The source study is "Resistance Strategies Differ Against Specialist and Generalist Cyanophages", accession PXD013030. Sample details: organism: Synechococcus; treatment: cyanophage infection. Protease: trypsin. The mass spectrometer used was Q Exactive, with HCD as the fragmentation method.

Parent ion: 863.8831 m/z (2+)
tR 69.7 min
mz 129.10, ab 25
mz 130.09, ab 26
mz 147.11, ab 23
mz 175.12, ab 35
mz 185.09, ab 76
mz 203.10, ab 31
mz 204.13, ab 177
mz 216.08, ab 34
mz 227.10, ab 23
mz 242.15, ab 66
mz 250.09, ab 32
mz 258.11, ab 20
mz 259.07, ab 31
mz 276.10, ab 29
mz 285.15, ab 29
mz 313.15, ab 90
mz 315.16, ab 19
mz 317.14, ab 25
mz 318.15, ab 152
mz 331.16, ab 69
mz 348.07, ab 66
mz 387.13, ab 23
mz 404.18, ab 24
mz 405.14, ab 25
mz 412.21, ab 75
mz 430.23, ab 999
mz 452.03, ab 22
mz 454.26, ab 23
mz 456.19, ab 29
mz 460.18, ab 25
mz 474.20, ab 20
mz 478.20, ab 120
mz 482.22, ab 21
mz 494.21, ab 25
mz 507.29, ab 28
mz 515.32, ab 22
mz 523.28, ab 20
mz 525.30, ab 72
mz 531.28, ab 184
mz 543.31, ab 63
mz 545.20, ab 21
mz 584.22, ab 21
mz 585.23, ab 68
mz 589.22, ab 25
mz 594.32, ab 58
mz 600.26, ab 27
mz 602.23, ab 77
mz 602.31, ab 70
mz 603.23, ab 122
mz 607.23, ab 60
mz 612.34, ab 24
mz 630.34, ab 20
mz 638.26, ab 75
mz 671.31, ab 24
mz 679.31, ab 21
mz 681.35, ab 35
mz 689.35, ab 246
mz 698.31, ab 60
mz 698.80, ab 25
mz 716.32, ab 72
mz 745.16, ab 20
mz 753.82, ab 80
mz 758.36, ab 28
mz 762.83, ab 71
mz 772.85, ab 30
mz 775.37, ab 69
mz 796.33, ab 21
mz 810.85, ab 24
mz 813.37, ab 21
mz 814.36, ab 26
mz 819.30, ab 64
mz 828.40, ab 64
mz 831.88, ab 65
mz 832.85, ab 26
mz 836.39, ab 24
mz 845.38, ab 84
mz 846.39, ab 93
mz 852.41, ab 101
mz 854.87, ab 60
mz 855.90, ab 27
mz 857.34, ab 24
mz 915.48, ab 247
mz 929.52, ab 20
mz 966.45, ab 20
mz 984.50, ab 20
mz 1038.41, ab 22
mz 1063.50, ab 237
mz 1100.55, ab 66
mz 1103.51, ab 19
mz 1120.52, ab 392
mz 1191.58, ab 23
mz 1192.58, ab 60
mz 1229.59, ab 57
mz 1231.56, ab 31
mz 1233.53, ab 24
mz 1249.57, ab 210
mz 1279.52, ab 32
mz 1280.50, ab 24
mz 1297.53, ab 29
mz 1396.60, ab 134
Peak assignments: y1-H2O (129.10) | y1-NH3 (130.09) | y1 (147.11) | b2-H2O (185.09) | b2 (203.10) | y2 (204.13) | int PE (227.10) | int QM(ox) (276.10) | b3-H2O (313.15) | y3-H2O (315.16) | b3 (331.16) | int QM(ox)E-H2O (387.13) | int QM(ox)E (405.14) | y4-H2O (412.21) | y4 (430.23) | b4-H2O (460.18) | b4 (478.20) | y5 (531.28) | b5-H2O (589.22) | b6-CH4SO (600.26) | y6 (602.31) | b5 (607.23) | y7 (689.35) | y13^2+ (698.80) | y14-H2O^2+ (753.82) | y14^2+ (762.83) | y15^2+ (813.37) | y8 (852.41) | precursor-H2O^2+ (854.87) | b8-H2O (857.34) | y9 (966.45) | b9 (1038.41) | y10 (1063.50) | y11-NH3 (1103.51) | y11 (1120.52) | y12-H2O (1231.56) | b12-CH4SO (1233.53) | y12 (1249.57) | b12-H2O (1279.52) | b12-NH3 (1280.50) | b12 (1297.53) | y13 (1396.60)
Matches:
1) TTQM(ox)EGPNYSATPEGK [very strong, 99%]
Monoisotopic mass: 1725.7516 Da
Precursor mass error: +0.0 ppm
Explained intensity: 60%
Backbone bonds with an ion: 14 of 15
Observed mass: 1725.752 Da
Termini: one end was not made by the enzyme